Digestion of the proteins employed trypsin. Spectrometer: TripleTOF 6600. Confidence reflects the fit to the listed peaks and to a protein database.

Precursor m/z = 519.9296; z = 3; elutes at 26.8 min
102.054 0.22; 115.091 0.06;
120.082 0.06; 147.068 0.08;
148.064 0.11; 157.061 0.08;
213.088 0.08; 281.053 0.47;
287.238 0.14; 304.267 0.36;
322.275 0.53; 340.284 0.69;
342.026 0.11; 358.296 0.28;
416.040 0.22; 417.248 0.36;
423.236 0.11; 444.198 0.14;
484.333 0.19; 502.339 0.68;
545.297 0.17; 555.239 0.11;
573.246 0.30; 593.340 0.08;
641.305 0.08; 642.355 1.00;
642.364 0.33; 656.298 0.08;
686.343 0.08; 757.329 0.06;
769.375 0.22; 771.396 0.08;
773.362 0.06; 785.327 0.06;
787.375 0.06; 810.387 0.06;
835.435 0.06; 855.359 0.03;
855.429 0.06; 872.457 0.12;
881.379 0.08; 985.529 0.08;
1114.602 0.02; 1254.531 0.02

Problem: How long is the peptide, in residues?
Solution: It has 13 residues.

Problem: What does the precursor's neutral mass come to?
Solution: M = (m/z − 1.00728) × 3 = 1556.767 Da.

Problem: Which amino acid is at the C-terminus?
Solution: R, arginine.

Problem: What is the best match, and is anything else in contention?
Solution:
#1 NSIEEITEPQLER	0.99

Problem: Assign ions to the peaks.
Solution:
417.248	y3
545.297	y4
642.355	y5
771.396	y6
872.457	y7
985.529	y8
573.246	b5
686.343	b6
787.375	b7
855.429	y7-NH3
555.239	b5-H2O
769.375	b7-H2O
102.054	imm. E

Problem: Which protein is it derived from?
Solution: NADPH-dependent aldehyde reductase 1, chloroplastic-like (LOC101505375, A0A1S2YP40), residues 141 to 153.

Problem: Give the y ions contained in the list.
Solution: y3, y4, y5, y6, y7 and y8.